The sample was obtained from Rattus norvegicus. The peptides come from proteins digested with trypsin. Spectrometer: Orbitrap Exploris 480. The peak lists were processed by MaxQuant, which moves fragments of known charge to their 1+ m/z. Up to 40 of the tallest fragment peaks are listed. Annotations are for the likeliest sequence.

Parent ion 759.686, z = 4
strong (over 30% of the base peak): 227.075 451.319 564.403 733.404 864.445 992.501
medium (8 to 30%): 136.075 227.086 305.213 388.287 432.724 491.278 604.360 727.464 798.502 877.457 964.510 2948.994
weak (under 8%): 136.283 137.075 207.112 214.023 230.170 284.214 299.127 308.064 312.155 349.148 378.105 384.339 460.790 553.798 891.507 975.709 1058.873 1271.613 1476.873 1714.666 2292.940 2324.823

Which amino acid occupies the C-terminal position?
K, lysine.

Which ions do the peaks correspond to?
451.319 [y1], 564.403 [y2], 727.464 [y3], 798.502 [y4], 491.278 [b2], 604.360 [b3], 733.404 [b4], 864.445 [b5], 992.501 [b6], 964.510 [a6], 136.075 [imm Y], 305.213 [whole tag]

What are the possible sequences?
[TMTpro]-ADLEMQIESLK[TMTpro]EELAYLK[TMTpro]
Probability correct: 0.99
Next best: n/a

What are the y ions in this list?
y1, y2, y3 and y4.